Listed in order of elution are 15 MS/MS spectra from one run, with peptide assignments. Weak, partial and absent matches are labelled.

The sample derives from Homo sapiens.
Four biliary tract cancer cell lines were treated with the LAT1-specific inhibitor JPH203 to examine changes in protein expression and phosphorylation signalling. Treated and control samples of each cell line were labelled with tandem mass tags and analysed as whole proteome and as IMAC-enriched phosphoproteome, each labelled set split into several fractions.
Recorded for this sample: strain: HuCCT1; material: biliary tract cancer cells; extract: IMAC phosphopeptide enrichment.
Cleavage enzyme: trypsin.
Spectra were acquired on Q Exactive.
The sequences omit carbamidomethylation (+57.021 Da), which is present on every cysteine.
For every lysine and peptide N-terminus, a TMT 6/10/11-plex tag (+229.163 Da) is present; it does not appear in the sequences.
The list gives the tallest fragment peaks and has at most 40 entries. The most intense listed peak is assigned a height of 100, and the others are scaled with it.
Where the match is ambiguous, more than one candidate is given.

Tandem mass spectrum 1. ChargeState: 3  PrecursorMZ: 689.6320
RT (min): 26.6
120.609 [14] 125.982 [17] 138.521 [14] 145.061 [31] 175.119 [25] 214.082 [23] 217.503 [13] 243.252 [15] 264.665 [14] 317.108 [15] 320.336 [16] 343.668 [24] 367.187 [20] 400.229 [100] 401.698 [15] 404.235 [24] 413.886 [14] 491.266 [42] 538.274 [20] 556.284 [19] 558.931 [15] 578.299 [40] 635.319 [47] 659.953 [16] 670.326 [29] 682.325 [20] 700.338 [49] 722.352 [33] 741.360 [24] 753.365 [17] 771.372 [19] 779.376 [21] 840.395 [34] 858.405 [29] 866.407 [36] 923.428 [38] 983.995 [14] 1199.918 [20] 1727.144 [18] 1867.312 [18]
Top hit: SSSSGSGSGSTSAGSSS[+79.9663]PGAR - 0.85 / SSSSGSGSGSTSAGSS[+79.9663]SPGAR - 0.10
Localization is not certain.
Error: -0.5 ppm; From protein: Aspartyl/asparaginyl beta-hydroxylase (ASPH, Q12797); Cleavage: one end was not made by the enzyme
Peak assignments (best match):
- int(SG), 145.061
- y1+, 175.119
- y4+, 400.229
- b2+, 404.235
- b3+, 491.266
- y6-H3PO4+, 556.284
- b4+, 578.299
- b5+, 635.319
- y8-H3PO4+, 700.338
- b6+, 722.352
- y9-H3PO4+, 771.372
- b7+, 779.376
- y10-H3PO4+, 858.405
- b8+, 866.407
- b9+, 923.428

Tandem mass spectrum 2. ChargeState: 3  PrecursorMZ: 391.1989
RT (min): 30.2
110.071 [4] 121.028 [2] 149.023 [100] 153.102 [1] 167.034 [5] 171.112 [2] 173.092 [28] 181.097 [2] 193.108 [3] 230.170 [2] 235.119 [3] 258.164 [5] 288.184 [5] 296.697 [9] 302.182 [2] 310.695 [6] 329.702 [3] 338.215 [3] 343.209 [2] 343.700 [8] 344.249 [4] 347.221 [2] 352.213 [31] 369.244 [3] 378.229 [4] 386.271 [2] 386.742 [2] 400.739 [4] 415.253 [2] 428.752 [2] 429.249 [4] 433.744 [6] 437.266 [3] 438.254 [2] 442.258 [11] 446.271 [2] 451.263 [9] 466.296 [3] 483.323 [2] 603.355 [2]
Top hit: RPHT[+79.9663]PTPG - 0.99
Error: -0.1 ppm; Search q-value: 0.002; From protein: Transformer-2 protein homolog beta (TRA2B, P62995); Cleavage: one end was not made by the enzyme
Peak assignments:
- imm. H, 110.071
- y2+, 173.092
- cleaved tag, 230.170
- b3-NH3++, 302.182
- b3++, 310.695
- b4-H3PO4++, 352.213
- b1+, 386.271
- b5-H3PO4++, 400.739
- b6-H3PO4++, 451.263
- b2-NH3+, 466.296
- b2+, 483.323
- b3-NH3+, 603.355

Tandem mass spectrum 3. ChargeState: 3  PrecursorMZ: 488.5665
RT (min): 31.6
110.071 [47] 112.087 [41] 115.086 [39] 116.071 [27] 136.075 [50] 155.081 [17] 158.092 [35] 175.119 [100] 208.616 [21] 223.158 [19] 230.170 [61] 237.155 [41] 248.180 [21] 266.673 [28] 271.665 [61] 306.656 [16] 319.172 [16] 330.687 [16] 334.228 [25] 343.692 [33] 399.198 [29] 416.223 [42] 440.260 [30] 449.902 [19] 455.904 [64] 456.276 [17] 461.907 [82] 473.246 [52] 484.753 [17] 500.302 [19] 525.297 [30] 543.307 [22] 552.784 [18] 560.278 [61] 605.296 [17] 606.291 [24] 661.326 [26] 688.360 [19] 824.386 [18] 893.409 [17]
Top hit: SRS[+79.9663]YTSGPGSR - 0.99
Error: +0.6 ppm; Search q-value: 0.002; From protein: Keratin, type II cytoskeletal 8 (KRT8, P05787); Cleavage: one end was not made by the enzyme
Peak assignments:
- imm. R-NH3, 112.087
- imm. Y, 136.075
- int(GP), 155.081
- y1-NH3+, 158.092
- y1+, 175.119
- y4++, 208.616
- cleaved tag, 230.170
- b2++, 237.155
- b3-H3PO4++, 271.665
- y3+, 319.172
- y4-NH3+, 399.198
- y4+, 416.223
- prec-H3PO4+++, 455.904
- b2-NH3+, 456.276
- y5+, 473.246
- b9-H3PO4++, 552.784
- y6+, 560.278
- y7+, 661.326
- y8+, 824.386
- y9-H3PO4+, 893.409

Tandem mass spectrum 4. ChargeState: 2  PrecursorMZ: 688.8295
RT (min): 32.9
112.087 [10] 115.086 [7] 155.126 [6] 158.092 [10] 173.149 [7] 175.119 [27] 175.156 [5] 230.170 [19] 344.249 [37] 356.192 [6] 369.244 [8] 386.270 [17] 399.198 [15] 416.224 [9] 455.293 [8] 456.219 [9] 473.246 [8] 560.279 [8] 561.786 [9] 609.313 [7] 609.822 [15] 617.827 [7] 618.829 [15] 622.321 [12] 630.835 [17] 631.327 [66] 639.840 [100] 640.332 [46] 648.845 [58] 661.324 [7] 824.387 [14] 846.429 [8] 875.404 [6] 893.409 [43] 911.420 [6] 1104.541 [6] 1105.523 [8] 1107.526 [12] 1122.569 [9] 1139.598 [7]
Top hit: RS[+79.9663]YTSGPGSR - 0.99
Error: -0.3 ppm; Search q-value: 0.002; From protein: Keratin, type II cytoskeletal 8 (KRT8, P05787); Cleavage: one end was not made by the enzyme
Peak assignments:
- imm. R-NH3, 112.087
- y1-NH3+, 158.092
- y1+, 175.119
- cleaved tag, 230.170
- b1+, 386.270
- y4-NH3+, 399.198
- y4+, 416.224
- b2-H3PO4+, 455.293
- y5-NH3+, 456.219
- y5+, 473.246
- y6+, 560.279
- prec-H3PO4++, 639.840
- y7+, 661.324
- y8+, 824.387
- y9-H3PO4+, 893.409

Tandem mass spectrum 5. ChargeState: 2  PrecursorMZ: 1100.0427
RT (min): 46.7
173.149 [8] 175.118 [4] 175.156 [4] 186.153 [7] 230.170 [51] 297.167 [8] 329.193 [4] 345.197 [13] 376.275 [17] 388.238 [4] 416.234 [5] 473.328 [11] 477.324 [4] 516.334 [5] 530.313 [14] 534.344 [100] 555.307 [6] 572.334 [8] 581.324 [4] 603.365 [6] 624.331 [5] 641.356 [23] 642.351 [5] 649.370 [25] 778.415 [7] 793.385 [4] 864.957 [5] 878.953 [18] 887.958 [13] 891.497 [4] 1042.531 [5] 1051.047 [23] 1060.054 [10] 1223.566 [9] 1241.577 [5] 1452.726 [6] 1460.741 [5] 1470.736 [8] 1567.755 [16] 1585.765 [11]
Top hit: DARS[+79.9663]PSGPSGSLEN[+0.9840]GTK - 0.90
Error: +3.9 ppm; From protein: Tripartite motif-containing protein 29 (TRIM29, Q14134)
Peak assignments:
- cleaved tag, 230.170
- b1+, 345.197
- y1+, 376.275
- a2+, 388.238
- b2+, 416.234
- y2+, 477.324
- y3-H2O+, 516.334
- y3+, 534.344
- b3-NH3+, 555.307
- b3+, 572.334
- b4-H3PO4+, 641.356
- y4+, 649.370
- y5+, 778.415
- y16-H3PO4++, 878.953
- y6+, 891.497
- prec-H3PO4++, 1051.047
- b13-H3PO4+, 1452.726
- y13+, 1460.741
- b14-H3PO4+, 1567.755

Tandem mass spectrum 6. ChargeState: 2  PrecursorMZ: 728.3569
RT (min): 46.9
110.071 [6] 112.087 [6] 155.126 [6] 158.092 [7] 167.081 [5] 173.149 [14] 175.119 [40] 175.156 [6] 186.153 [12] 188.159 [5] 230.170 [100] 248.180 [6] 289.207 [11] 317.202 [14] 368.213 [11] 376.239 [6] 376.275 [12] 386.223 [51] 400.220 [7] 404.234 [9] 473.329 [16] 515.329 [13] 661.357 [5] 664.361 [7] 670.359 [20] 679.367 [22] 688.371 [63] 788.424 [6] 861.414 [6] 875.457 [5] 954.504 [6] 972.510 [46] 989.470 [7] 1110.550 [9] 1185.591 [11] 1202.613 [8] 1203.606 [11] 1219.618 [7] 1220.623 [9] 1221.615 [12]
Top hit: SS[+79.9663]PSGSEQLVR - 0.99
Error: +1.6 ppm; From protein: Zinc finger protein 185 (ZNF185, O15231); Cleavage: one end was not made by the enzyme
Peak assignments:
- imm. R-NH3, 112.087
- y1-NH3+, 158.092
- y1+, 175.119
- cleaved tag, 230.170
- a1+, 289.207
- b1+, 317.202
- b2-H3PO4+, 386.223
- y4+, 515.329
- prec-H3PO4++, 679.367
- y7+, 788.424
- y8+, 875.457
- y9-H2O+, 954.504
- y9+, 972.510

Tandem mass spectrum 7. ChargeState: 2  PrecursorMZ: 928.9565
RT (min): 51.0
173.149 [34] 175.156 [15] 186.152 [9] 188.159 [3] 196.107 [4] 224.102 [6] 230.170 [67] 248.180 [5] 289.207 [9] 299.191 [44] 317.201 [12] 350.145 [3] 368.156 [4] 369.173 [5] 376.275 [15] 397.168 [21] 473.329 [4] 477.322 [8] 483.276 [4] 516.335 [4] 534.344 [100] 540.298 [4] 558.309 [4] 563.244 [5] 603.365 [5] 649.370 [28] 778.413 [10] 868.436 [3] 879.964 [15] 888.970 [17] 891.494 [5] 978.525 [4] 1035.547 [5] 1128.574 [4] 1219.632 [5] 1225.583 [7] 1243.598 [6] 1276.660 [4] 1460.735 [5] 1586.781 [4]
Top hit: SPSGPSGS[+79.9663]LEN[+0.9840]GTK - 0.90
Error: +0.8 ppm; From protein: Tripartite motif-containing protein 29 (TRIM29, Q14134)
Peak assignments:
- cleaved tag, 230.170
- a1+, 289.207
- b1+, 317.201
- y1+, 376.275
- y2+, 477.322
- b3-H2O+, 483.276
- y3-H2O+, 516.335
- y3+, 534.344
- b4-H2O+, 540.298
- b4+, 558.309
- y4+, 649.370
- y5+, 778.413
- b8-H3PO4+, 868.436
- prec-H3PO4++, 879.964
- y6+, 891.494
- b11-H3PO4+, 1225.583

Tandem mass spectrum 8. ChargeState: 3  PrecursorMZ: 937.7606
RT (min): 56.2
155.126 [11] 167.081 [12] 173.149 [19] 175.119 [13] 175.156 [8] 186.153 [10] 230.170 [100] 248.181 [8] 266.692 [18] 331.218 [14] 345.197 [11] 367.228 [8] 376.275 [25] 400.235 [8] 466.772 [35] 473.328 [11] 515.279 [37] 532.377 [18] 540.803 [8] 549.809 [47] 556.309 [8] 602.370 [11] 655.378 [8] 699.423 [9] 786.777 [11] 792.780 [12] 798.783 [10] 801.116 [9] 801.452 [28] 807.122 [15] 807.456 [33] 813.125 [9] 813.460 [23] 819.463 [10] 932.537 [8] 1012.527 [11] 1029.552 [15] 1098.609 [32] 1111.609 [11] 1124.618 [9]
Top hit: TS[+79.9663]SKES[+79.9663]S[+79.9663]PIPS[+79.9663]PTSDRK - 0.25 / TS[+79.9663]S[+79.9663]KESS[+79.9663]PIPS[+79.9663]PTSDRK - 0.20 / TS[+79.9663]S[+79.9663]KES[+79.9663]SPIPS[+79.9663]PTSDRK - 0.10 / TSS[+79.9663]KES[+79.9663]S[+79.9663]PIPS[+79.9663]PTSDRK - 0.10
Localization is not certain.
Peak assignments (best match):
- cleaved tag, 230.170
- y2++, 266.692
- b1+, 331.218
- y1+, 376.275
- b2-H3PO4+, 400.235
- y6++, 466.772
- y2+, 532.377
- y8-H3PO4++, 549.809
- y6+, 932.537
- y8-H3PO4+, 1098.609

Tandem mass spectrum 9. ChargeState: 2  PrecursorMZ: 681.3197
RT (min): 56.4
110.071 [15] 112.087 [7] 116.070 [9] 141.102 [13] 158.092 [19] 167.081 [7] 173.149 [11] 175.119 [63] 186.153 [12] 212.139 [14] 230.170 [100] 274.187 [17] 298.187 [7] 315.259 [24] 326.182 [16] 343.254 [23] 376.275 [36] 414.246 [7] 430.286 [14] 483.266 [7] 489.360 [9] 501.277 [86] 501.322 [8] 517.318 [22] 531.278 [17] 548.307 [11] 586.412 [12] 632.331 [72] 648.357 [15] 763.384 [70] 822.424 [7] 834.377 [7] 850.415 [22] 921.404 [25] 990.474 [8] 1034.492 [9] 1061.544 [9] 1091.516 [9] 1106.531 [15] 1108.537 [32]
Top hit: LSSMDSAS[+79.9663]VR - 0.99
Error: -0.9 ppm; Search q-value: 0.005; From protein: Disintegrin and metalloproteinase domain-containing protein 17 (ADAM17, P78536); Cleavage: one end was not made by the enzyme
Peak assignments:
- imm. R-NH3, 112.087
- y1-NH3+, 158.092
- y1+, 175.119
- cleaved tag, 230.170
- y2+, 274.187
- a1+, 315.259
- b1+, 343.254
- y4-H3PO4+, 414.246
- b2+, 430.286
- y5-H3PO4+, 501.277
- b3+, 517.318
- prec-H3PO4++, 632.331
- b4+, 648.357
- b5+, 763.384
- a6+, 822.424
- y8-H3PO4+, 834.377
- b6+, 850.415
- y9-H3PO4+, 921.404
- b8-H3PO4+, 990.474

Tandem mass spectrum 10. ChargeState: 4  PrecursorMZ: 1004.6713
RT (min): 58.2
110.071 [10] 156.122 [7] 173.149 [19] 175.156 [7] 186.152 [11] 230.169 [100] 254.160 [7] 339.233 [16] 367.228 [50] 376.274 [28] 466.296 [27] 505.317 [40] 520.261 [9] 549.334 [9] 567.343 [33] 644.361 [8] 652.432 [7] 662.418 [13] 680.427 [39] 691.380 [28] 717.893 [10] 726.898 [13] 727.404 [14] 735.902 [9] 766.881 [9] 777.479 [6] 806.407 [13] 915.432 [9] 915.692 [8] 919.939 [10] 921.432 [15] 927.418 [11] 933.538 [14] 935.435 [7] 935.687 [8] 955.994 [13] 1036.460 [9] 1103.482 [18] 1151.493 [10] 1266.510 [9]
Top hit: HVTLPSS[+79.9663]PRS[+79.9663]NT[+79.9663]PM[+15.9949]GDKDDDDDDDADEK - 0.65 / HVTLPS[+79.9663]S[+79.9663]PRSNT[+79.9663]PM[+15.9949]GDKDDDDDDDADEK - 0.10 / HVTLPS[+79.9663]SPRS[+79.9663]NT[+79.9663]PM[+15.9949]GDKDDDDDDDADEK - 0.10 / HVTLPS[+79.9663]S[+79.9663]PRS[+79.9663]NTPM[+15.9949]GDKDDDDDDDADEK - 0.05
Localization is not certain.
From protein: E3 ubiquitin-protein ligase UBR4 (UBR4, Q5T4S7)
Peak assignments (best match):
- imm. H, 110.071
- cleaved tag, 230.169
- int(PR), 254.160
- a1+, 339.233
- b1+, 367.228
- y1+, 376.274
- b2+, 466.296
- y2+, 505.317
- b3-H2O+, 549.334
- b3+, 567.343
- a4+, 652.432
- b4-H2O+, 662.418
- b4+, 680.427
- y4+, 691.380
- b5+, 777.479
- y5+, 806.407
- y6+, 921.432
- y12++, 927.418
- b7-H3PO4+, 933.538
- y7+, 1036.460
- y8+, 1151.493
- y9+, 1266.510

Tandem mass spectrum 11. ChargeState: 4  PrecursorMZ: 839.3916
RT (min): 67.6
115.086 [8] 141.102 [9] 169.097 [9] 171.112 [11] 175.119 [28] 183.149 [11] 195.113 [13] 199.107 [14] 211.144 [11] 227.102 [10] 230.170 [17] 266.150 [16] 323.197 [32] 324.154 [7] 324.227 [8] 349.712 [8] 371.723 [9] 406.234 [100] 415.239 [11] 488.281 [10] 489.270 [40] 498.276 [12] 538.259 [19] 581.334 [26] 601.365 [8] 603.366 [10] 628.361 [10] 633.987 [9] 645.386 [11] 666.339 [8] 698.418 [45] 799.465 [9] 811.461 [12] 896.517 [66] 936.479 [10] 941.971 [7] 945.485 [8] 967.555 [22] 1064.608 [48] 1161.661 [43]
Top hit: SATRPS[+79.9663]PS[+79.9663]PERSS[+79.9663]TGPEPPAPTPLLAER - 0.25 / SATRPS[+79.9663]PS[+79.9663]PERS[+79.9663]STGPEPPAPTPLLAER - 0.25 / SATRPS[+79.9663]PS[+79.9663]PERSST[+79.9663]GPEPPAPTPLLAER - 0.20
Localization is not certain.
Peak assignments (best match):
- int(PA-CO), 141.102
- int(PA), 169.097
- int(PT-CO), 171.112
- y1+, 175.119
- int(PL-CO), 183.149
- int(PP), 195.113
- int(PT), 199.107
- int(PL), 211.144
- int(PE), 227.102
- cleaved tag, 230.170
- int(PPA), 266.150
- b4++, 323.197
- int(PEP), 324.154
- int(PLL), 324.227
- y6++, 349.712
- b5++, 371.723
- b6-H3PO4++, 406.234
- y4+, 488.281
- b8-H3PO4++, 538.259
- y11++, 581.334
- y5+, 601.365
- b4-NH3+, 628.361
- b4+, 645.386
- y6+, 698.418
- y7+, 799.465
- b6-H3PO4+, 811.461
- y8+, 896.517
- y9+, 967.555
- y10+, 1064.608
- y11+, 1161.661

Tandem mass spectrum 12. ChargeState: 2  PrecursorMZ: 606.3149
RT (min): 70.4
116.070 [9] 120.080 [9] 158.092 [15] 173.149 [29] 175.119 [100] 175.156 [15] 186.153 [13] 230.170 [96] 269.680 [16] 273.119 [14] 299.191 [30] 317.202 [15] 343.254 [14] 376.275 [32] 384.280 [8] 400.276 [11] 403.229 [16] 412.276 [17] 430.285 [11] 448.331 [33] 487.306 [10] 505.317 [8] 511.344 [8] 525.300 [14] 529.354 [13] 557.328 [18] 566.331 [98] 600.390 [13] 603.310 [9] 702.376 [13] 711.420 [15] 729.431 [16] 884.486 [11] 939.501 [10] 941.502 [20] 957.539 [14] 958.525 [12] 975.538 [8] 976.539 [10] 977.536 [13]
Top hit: S[+79.9663]IVAELDR - 0.80 / S[+79.9663]LALDIDR - 0.20
Different peptides fit this precursor.
Peak assignments (best match):
- y1-NH3+, 158.092
- y1+, 175.119
- cleaved tag, 230.170
- y2-NH3+, 273.119
- y3+, 403.229
- b2-H3PO4+, 412.276
- b3-H3PO4+, 511.344
- prec-H3PO4++, 557.328
- y5+, 603.310
- y6+, 702.376
- b5-H3PO4+, 711.420

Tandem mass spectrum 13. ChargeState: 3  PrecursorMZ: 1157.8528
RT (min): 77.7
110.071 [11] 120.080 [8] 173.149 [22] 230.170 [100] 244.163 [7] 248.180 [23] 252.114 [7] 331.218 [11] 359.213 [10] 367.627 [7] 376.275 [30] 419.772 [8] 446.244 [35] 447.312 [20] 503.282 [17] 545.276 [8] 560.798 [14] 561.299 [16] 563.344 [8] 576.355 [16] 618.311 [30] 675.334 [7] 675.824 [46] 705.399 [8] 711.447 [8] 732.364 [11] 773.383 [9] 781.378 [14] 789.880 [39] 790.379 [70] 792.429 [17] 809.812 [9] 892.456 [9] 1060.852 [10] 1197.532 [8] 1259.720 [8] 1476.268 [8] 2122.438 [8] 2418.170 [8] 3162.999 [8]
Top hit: TDSKDDDDIDLFGS[+79.9663]DDEEESEEAK - 0.98
Error: +3.9 ppm; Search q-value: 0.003; From protein: Elongation factor 1-beta (EEF1B2, P24534); Cleavage: one end was not made by the enzyme
Peak assignments:
- imm. F, 120.080
- cleaved tag, 230.170
- b1+, 331.218
- y1+, 376.275
- b2+, 446.244
- y2+, 447.312
- b5++, 503.282
- b6++, 560.798
- b6++ iso1, 561.299
- y3+, 576.355
- b7++, 618.311
- b8++, 675.824
- y4+, 705.399
- b9++, 732.364
- b10++, 789.880
- b10++ iso1, 790.379
- y5+, 792.429

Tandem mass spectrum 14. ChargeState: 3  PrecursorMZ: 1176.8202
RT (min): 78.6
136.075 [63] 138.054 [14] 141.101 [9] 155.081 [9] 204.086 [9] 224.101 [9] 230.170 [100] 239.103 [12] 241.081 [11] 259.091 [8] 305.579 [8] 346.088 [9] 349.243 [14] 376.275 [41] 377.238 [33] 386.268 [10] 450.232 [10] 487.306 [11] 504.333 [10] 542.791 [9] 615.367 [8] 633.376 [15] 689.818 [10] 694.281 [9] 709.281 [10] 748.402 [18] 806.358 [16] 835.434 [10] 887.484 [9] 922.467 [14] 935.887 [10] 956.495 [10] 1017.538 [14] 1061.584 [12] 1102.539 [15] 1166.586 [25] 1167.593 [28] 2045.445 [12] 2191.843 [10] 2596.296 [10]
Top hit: RS[+79.9663]S[+79.9663]TSGDT[+79.9663]EEEEEEEVVPFSSDEQK - 0.10 / RS[+79.9663]S[+79.9663]TS[+79.9663]GDTEEEEEEEVVPFSSDEQK - 0.10 / RSS[+79.9663]TS[+79.9663]GDT[+79.9663]EEEEEEEVVPFSSDEQK - 0.10 / RS[+79.9663]STS[+79.9663]GDT[+79.9663]EEEEEEEVVPFSSDEQK - 0.10
Localization is not certain.
Peak assignments (best match):
- cleaved tag, 230.170
- y1+, 376.275
- b1+, 386.268
- y2-NH3+, 487.306
- y2+, 504.333
- y3-H2O+, 615.367
- y3+, 633.376
- y4+, 748.402
- y5+, 835.434
- y6+, 922.467
- y8+, 1166.586
- y8+ iso1, 1167.593

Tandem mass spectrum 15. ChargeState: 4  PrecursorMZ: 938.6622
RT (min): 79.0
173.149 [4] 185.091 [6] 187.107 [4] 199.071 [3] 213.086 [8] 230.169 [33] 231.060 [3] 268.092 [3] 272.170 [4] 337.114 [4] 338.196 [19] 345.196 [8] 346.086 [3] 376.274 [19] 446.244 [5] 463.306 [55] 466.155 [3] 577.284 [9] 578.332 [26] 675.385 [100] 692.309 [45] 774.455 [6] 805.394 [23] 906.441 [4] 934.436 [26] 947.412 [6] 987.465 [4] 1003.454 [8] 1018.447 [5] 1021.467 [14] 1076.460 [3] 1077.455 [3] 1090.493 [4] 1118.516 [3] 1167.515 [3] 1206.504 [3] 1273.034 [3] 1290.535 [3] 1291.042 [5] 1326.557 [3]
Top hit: DTM[+15.9949]DLES[+79.9663]SS[+79.9663]SEEEKEDDDDALVPDSK selected as M+2 - 0.15 / DTM[+15.9949]DLES[+79.9663]SSS[+79.9663]EEEKEDDDDALVPDSK selected as M+2 - 0.15 / DTM[+15.9949]DLES[+79.9663]S[+79.9663]SSEEEKEDDDDALVPDSK selected as M+2 - 0.15 / DTM[+15.9949]DLESS[+79.9663]SS[+79.9663]EEEKEDDDDALVPDSK selected as M+2 - 0.10
Localization is not certain.
Peak assignments (best match):
- int(PD-CO), 185.091
- int(PD), 213.086
- cleaved tag, 230.169
- int(DD), 231.060
- y4++, 338.196
- b1+, 345.196
- int(DDD), 346.086
- y1+, 376.274
- b2+, 446.244
- y2+, 463.306
- y3+, 578.332
- y4+, 675.385
- y5+, 774.455